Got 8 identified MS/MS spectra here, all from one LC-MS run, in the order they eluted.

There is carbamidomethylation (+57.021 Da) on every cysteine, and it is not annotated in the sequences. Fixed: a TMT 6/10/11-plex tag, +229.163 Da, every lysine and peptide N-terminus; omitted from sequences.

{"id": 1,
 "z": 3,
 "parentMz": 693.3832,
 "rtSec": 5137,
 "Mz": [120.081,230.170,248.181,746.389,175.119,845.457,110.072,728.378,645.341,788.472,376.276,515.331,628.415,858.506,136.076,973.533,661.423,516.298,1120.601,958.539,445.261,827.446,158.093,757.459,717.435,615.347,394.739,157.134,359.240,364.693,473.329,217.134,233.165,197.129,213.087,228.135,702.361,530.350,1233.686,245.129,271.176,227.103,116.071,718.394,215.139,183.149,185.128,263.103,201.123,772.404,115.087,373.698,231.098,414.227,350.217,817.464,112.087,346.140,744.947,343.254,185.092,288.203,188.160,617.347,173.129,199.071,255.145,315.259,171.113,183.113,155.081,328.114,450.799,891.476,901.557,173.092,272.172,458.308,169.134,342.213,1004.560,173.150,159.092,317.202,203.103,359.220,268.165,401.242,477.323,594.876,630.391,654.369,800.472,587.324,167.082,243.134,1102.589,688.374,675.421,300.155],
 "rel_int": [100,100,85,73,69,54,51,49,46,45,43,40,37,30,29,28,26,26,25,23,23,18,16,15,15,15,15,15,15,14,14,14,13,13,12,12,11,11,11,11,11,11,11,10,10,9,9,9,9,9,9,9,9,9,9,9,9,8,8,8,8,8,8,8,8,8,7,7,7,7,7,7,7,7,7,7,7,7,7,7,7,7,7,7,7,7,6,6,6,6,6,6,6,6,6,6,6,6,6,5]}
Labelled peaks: 175.119 y1 +R, 288.203 y2 +L, 359.240 y3 +A, 458.308 y4 +V, 515.331 y5 +G, 628.415 y6 +L, 757.459 y7 +E, 858.506 y8 +T, 973.533 y9 +D, 1120.601 y10 +F, 1233.686 y11 +L, 617.347 y11^2, 317.202 b1 +S, 445.261 b2 +Q, 516.298 b3 +A, 645.341 b4 +E, 746.389 b5 +T, 845.457 b6 +V, 958.539 b7 +L, 158.093 y1-NH3, 271.176 y2-NH3, 342.213 y3-NH3, 1102.589 y10-H2O, 728.378 b5-H2O, 827.446 b6-H2O, 718.394 a5, 817.464 a6, 157.134 internal AL-CO, 171.113 internal LG, 173.129 internal TV-CO, 183.113 internal TV-H2O, 185.128 internal AL, 201.123 internal TV, 203.103 internal ET-CO, 213.087 internal ET-H2O, 215.139 internal EL-CO, 228.135 internal GVA, 231.098 internal ET, 243.134 internal EL, 263.103 internal FD, 300.155 internal ELG, 112.087 immonium R-NH3, 120.081 immonium F, 230.170 tag ion
Peptide call: SQAETVLFDTELGVALR [almost certain, 99%]
Order not shown by the fragments: none

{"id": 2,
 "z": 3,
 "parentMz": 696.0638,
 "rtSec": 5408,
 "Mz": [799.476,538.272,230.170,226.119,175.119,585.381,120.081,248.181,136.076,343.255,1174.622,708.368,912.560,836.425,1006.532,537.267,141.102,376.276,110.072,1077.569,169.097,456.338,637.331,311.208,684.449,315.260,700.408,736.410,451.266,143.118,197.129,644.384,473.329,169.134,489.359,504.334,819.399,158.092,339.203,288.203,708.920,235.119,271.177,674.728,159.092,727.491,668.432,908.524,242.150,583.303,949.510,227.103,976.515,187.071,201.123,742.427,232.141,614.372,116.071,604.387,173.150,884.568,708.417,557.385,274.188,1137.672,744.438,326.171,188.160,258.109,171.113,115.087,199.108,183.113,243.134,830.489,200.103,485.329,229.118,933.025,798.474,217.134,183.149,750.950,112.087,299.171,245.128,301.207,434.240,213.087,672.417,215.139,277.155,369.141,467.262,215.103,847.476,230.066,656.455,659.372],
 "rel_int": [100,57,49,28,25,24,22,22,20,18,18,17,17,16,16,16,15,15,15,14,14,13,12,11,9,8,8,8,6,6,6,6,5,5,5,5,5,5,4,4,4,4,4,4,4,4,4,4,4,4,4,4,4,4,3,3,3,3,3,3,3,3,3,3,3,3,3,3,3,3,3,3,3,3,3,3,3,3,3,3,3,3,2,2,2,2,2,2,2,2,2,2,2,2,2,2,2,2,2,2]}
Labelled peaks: 175.119 y1 +R, 288.203 y2 +L, 451.266 y3 +Y, 637.331 y5 +GE, 708.368 y6 +A, 836.425 y7 +Q, 949.510 y8 +I, 1006.532 y9 +G, 1077.569 y10 +A, 1174.622 y11 +P, 343.255 b1 +L, 456.338 b2 +L, 585.381 b3 +E, 684.449 b4 +V, 799.476 b5 +D, 912.560 b6 +I, 1137.672 b9 +PAG, 158.092 y1-NH3, 271.177 y2-NH3, 434.240 y3-NH3, 819.399 y7-NH3, 315.260 a1, 557.385 a3, 656.455 a4, 884.568 a6, 141.102 internal PA-CO, 143.118 internal GI-CO, 169.097 internal PA, 171.113 internal GI, 187.071 internal GE, 200.103 internal QA, 201.123 internal EV-CO, 215.103 internal VD, 215.139 internal LE-CO, 226.119 internal PAG, 229.118 internal EV, 242.150 internal IQ, 243.134 internal LE, 258.109 internal AGE, 277.155 internal YL, 299.171 internal GIQ, 326.171 internal DIP, 339.203 internal IPAG, 467.262 internal PAGIQ, 112.087 immonium R-NH3, 136.076 immonium Y, 230.170 tag ion
Peptide call: LLEVDIPAGIQAGEYLR [almost certain, 99%]
Order not shown by the fragments: G13-E14

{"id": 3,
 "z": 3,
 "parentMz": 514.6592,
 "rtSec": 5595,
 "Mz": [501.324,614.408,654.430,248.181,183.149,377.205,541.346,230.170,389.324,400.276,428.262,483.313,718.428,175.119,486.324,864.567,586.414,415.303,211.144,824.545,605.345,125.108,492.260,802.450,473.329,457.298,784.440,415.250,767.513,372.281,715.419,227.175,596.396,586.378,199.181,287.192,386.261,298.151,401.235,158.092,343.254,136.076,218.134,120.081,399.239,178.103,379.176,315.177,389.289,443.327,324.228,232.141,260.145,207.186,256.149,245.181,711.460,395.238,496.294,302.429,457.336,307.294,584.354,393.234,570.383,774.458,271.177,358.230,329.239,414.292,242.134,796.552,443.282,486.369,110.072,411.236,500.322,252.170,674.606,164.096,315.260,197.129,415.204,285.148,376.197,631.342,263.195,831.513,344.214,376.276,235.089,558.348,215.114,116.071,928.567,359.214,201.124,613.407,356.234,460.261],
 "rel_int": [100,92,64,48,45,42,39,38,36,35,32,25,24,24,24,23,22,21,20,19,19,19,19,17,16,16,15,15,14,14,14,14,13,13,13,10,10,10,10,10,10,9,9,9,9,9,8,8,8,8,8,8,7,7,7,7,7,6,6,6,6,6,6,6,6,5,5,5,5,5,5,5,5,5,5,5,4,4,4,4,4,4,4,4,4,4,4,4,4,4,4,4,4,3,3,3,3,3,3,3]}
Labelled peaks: 175.119 y1 +R, 232.141 y2 +G, 379.176 y3 +M[Oxidation], 492.260 y4 +L, 605.345 y5 +L, 718.428 y6 +L, 831.513 y7 +I, 928.567 y8 +P, 287.192 b1 +G, 400.276 b2 +L, 501.324 b3 +T, 614.408 b4 +I, 711.460 b5 +P, 824.545 b6 +I, 158.092 y1-NH3, 215.114 y2-NH3, 315.177 y3-CH4SO, 428.262 y4-CH4SO, 541.346 y5-CH4SO, 654.430 y6-CH4SO, 767.513 y7-CH4SO, 864.567 y8-CH4SO, 483.313 b3-H2O, 596.396 b4-H2O, 372.281 a2, 473.329 a3, 586.414 a4, 796.552 a6, 324.228 internal IPI, 230.170 tag ion
Peptide call: GLTIPILLLM[Oxidation]GR [almost certain, 99%]
Taxon: Synechococcus elongatus; Order not shown by the fragments: none

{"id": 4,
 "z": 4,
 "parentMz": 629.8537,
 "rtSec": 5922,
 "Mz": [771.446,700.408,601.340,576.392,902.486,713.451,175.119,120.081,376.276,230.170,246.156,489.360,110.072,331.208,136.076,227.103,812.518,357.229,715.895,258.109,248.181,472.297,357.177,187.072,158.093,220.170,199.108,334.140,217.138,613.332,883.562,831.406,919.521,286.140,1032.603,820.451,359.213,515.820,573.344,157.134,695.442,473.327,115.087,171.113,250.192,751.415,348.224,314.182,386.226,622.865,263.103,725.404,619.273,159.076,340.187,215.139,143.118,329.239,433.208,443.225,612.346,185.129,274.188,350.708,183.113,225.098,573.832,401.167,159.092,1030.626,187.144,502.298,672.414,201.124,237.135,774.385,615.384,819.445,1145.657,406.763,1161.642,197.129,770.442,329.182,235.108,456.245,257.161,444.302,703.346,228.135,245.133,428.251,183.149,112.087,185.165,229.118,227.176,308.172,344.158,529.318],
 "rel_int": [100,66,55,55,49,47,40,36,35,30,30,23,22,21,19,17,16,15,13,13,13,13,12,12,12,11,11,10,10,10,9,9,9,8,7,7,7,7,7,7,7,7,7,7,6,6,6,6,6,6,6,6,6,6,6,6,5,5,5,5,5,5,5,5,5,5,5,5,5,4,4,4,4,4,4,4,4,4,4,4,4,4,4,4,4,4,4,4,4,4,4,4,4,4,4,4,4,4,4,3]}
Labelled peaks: 376.276 y1 +K, 489.360 y2 +L, 576.392 y3 +S, 713.451 y4 +H, 357.229 y4^2, 812.518 y5 +V, 406.763 y5^2, 883.562 y6 +A, 1030.626 y7 +F, 515.820 y7^2, 1145.657 y8 +D, 622.865 y9^2 +V, 715.895 y11^2 +GE, 751.415 y12^2 +A, 359.213 b1 +E, 472.297 b2 +L, 601.340 b3 +E, 700.408 b4 +V, 771.446 b5 +A, 902.486 b6 +M, 695.442 y4-H2O, 348.224 y4-H2O^2, 444.302 a2, 573.344 a3, 672.414 a4, 143.118 internal VA-CO, 157.134 internal LA-CO, 159.076 internal GE-CO, 171.113 internal VA, 183.113 internal SL-H2O, 185.129 internal LA, 187.072 internal GE, 201.124 internal SL, 217.138 internal ML-CO, 225.098 internal HS, 229.118 internal EV, 235.108 internal DF-CO, 237.135 internal VH, 245.133 internal ML, 258.109 internal AGE, 263.103 internal DF, 286.140 internal GEV, 308.172 internal AVH, 334.140 internal DFA, 357.177 internal AGEV, 401.167 internal GEVD, 433.208 internal VDFA, 110.072 immonium H, 120.081 immonium F, 230.170 tag ion
Peptide call: ELEVAMLAGEVDFAVHSLK [almost certain, 99%]
Order not shown by the fragments: G9-E10

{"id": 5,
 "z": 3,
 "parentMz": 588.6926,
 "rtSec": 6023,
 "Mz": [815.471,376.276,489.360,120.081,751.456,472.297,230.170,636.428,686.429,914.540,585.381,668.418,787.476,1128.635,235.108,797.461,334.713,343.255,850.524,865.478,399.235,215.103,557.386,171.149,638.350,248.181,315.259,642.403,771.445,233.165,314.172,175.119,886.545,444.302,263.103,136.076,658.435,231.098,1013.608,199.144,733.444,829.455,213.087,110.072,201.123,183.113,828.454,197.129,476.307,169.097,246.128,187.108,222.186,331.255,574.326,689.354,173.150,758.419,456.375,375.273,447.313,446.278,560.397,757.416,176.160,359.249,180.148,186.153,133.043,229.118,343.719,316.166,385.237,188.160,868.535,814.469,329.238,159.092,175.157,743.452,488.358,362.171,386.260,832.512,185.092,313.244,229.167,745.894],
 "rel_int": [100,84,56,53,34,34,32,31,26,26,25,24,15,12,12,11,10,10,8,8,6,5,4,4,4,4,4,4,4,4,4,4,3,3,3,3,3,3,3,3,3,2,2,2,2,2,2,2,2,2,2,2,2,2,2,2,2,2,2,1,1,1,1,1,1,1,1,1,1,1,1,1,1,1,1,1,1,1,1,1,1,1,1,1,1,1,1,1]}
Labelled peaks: 376.276 y1 +K, 489.360 y2 +L, 636.428 y3 +F, 751.456 y4 +D, 850.524 y5 +V, 343.255 b1 +L, 472.297 b2 +E, 585.381 b3 +L, 686.429 b4 +T, 815.471 b5 +E, 914.540 b6 +V, 1013.608 b7 +V, 1128.635 b8 +D, 359.249 y1-NH3, 733.444 y4-H2O, 832.512 y5-H2O, 668.418 b4-H2O, 797.461 b5-H2O, 315.259 a1, 444.302 a2, 557.386 a3, 658.435 a4, 787.476 a5, 886.545 a6, 171.149 internal VV-CO, 187.108 internal VD-CO, 199.144 internal VV, 201.123 internal EV-CO, 213.087 internal TE-H2O, 215.103 internal VD, 229.118 internal EV, 231.098 internal TE, 235.108 internal DF-CO, 263.103 internal DF, 314.172 internal VVD, 362.171 internal VDF, 120.081 immonium F, 230.170 tag ion
Peptide call: LELTEVVDFLK [almost certain, 99%]
Taxon: Synechococcus elongatus; Order not shown by the fragments: none

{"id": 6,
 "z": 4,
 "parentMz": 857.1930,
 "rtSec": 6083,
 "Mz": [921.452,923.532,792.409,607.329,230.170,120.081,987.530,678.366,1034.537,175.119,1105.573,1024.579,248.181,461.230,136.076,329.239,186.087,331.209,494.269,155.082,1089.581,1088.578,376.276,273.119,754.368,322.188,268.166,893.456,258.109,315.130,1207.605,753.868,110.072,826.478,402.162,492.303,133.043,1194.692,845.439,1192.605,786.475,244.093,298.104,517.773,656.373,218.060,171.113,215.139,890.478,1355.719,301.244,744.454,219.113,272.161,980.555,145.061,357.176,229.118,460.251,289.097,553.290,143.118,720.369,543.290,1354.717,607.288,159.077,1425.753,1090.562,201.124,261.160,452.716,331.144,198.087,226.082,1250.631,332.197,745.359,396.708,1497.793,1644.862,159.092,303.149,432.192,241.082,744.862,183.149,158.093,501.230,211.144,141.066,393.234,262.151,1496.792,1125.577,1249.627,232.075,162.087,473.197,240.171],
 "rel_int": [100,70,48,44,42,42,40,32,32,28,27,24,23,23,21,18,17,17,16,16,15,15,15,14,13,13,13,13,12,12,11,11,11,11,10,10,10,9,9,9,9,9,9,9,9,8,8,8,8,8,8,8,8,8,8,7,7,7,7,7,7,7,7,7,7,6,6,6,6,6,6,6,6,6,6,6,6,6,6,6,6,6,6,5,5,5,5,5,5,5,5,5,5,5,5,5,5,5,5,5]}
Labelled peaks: 175.119 y1 +R, 331.209 y3 +GV, 460.251 y4 +E, 607.288 y5 +M[Oxidation], 720.369 y6 +L, 890.478 y8 +GL, 987.530 y9 +P, 494.269 y9^2, 1088.578 y10 +T, 329.239 b1 +V, 492.303 b2 +Y, 607.329 b3 +D, 678.366 b4 +A, 792.409 b5 +N, 921.452 b6 +E, 1034.537 b7 +L, 1105.573 b8 +A, 1192.605 b9 +S, 1249.627 b10 +G, 158.093 y1-NH3, 543.290 y5-CH4SO, 656.373 y6-CH4SO, 826.478 y8-CH4SO, 923.532 y9-CH4SO, 1024.579 y10-CH4SO, 1194.692 y12-CH4SO, 1354.717 y13-CH4SO, 1425.753 y14-CH4SO, 1496.792 y15-CH4SO, 301.244 a1, 893.456 a6, 141.066 internal AS-H2O, 143.118 internal GI-CO, 145.061 internal SG, 155.082 internal PG, 159.077 internal AS, 171.113 internal GI, 186.087 internal AN, 201.124 internal EV-CO, 215.139 internal IT, 218.060 internal CG, 219.113 internal FA, 226.082 internal NE-H2O, 229.118 internal EV, 232.075 internal AC, 244.093 internal NE, 258.109 internal QE, 261.160 internal LF, 268.166 internal PGL, 272.161 internal LAS, 273.119 internal SGQ, 289.097 internal ACG, 315.130 internal ANE, 331.144 internal CGI, 332.197 internal LFA, 357.176 internal NEL, 402.162 internal SGQE, 432.192 internal CGIT, 120.081 immonium F, 133.043 immonium C(cam), 136.076 immonium Y, 230.170 tag ion, 1089.581 y10 iso1, 1250.631 b10 iso1, 1355.719 y13-CH4SO iso1, 1497.793 y15-CH4SO iso1
Peptide call: VYDANELASGQEVLFAACGITPGLLM[Oxidation]EGVR [almost certain, 99%]
Taxon: Synechococcus elongatus; Order not shown by the fragments: Q11-I20, G23-L24, G28-V29

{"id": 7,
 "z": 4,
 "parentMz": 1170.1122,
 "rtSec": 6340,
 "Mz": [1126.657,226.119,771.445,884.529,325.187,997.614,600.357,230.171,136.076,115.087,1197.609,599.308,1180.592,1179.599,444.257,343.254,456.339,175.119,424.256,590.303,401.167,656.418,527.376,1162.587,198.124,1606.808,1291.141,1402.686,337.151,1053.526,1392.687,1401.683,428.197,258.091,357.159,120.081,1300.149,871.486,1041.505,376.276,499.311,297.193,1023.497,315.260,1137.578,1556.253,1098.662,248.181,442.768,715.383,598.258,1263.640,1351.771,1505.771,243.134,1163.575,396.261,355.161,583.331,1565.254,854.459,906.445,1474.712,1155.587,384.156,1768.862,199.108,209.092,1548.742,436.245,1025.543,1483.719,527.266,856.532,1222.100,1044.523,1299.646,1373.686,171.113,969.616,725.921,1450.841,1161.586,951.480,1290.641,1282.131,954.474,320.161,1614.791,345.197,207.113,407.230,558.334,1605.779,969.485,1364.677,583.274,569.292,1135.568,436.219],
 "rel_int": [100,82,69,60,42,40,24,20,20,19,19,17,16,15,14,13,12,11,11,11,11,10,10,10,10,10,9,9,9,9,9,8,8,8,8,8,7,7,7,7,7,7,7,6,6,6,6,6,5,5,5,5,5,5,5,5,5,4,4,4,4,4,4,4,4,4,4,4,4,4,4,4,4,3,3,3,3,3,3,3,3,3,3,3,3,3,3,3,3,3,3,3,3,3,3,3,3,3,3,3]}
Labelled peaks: 175.119 y1 +R, 444.257 y4 +PTA, 600.357 y5 +R, 715.383 y6 +D, 871.486 y7 +R, 436.245 y7^2, 1197.609 y10 +PND, 599.308 y10^2, 1299.646 y23^2, 343.254 b1 +I, 456.339 b2 +L, 527.376 b3 +A, 656.418 b4 +E, 771.445 b5 +D, 884.529 b6 +L, 997.614 b7 +L, 1126.657 b8 +E, 1351.771 b10 +PQ, 1450.841 b11 +V, 583.331 y5-NH3, 854.459 y7-NH3, 969.485 y8-NH3, 1179.599 y10-H2O, 1180.592 y10-NH3, 590.303 y10-H2O^2, 1162.587 y21-NH3^2, 1290.641 y23-H2O^2, 1291.141 y23-NH3^2, 1364.677 y24-NH3^2, 1474.712 y26-NH3^2, 1556.253 y27-NH3^2, 1605.779 y28-NH3^2, 315.260 a1, 856.532 a6, 969.616 a7, 1098.662 a8, 171.113 internal VA, 198.124 internal PQ-CO, 199.108 internal PT, 226.119 internal PQ, 243.134 internal LE, 258.091 internal PC, 320.161 internal VYG, 325.187 internal PQV, 337.151 internal EPQ-H2O, 355.161 internal EPQ, 357.159 internal PCV, 384.156 internal YGY, 424.256 internal PQVV, 428.197 internal PCVA, 527.266 internal PCVAV, 598.258 internal PNDRD, 120.081 immonium F, 136.076 immonium Y, 230.171 tag ion, 1300.149 y23^2 iso1
Peptide call: ILAEDLLEPQVVYGYFPCVAVGNSLQLFDPNDRDRPTAR [highly likely, 90%]
Order not shown by the fragments: P9-Q10, V12-F16, P17-D29, P30-D32, P36-A38

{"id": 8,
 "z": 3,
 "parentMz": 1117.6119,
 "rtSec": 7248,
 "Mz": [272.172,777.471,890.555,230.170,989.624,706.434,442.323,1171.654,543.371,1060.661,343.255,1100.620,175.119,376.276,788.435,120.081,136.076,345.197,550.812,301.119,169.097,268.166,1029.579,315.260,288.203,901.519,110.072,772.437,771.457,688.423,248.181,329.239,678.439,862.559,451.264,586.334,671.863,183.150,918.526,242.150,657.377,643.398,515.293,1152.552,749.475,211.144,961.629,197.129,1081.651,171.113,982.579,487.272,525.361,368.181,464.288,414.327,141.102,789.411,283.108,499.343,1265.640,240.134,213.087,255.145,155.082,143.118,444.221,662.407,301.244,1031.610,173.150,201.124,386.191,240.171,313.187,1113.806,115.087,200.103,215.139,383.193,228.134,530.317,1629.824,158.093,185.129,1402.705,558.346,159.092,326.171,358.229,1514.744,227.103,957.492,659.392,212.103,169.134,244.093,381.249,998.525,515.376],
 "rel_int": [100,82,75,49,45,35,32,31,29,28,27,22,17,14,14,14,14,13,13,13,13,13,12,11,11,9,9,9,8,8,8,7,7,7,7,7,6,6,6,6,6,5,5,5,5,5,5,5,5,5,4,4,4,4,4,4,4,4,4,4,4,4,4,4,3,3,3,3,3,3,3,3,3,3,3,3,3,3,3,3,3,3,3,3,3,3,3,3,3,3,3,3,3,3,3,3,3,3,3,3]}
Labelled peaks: 175.119 y1 +R, 272.172 y2 +P, 444.221 y4 +GD, 998.525 y9, 1514.744 y14, 358.229 b1 +Q, 558.346 b3 +LS, 659.392 b4 +T, 788.435 b5 +E, 901.519 b6 +L, 1029.579 b7 +Q, 1100.620 b8 +A, 1171.654 b9 +A, 158.093 y1-NH3, 255.145 y2-NH3, 240.134 internal AAP, 242.150 internal ALG, 268.166 internal PAV, 313.187 internal LQA, 381.249 internal PAVI, 383.193 internal LGDP, 230.170 tag ion
Peptide call: QLSTELQAAPAVITAIAQTESELQALGDPR [highly likely, 90%]
Taxon: Synechococcus elongatus; Order not shown by the fragments: L2-S3, P10-I16, A17-S21, E22-L26, G27-D28

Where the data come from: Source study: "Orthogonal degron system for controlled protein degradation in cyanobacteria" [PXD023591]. Organism(s): Synechococcus elongatus PCC 7942 = FACHB-805. Recorded for this sample: strain: PCC 7942; method: TMT labelling, nanoLC-MS/MS Q Exactive HF-X, HCD DDA; mixed conditions: uninduced, 2 h induced, 4 h induced degron system (3 replicates each). Digestion: trypsin.